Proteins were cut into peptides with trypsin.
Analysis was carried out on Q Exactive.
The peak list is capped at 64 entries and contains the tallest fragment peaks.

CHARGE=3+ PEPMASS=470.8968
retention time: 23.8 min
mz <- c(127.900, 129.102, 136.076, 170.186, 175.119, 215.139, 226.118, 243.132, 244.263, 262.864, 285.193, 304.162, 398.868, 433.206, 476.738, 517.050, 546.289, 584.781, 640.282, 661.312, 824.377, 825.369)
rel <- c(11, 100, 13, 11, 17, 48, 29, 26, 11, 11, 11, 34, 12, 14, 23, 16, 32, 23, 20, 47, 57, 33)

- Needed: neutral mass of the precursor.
  That works out to 1409.669 Da: (m/z − 1.00728) × 3.

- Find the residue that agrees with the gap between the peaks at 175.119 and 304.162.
  Gap: 129.043 | Match: glutamate (E) | Residue mass: 129.043

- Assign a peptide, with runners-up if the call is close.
  LETDKYDLEER
P(correct): 0.99

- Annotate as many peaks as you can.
  136.076,imm(Y)
175.119,y1
215.139,a2
243.132,b2
304.162,y2
433.206,y3
476.738,y7++
546.289,y4
584.781,y9++
640.282,y10-H2O++
661.312,y5
824.377,y6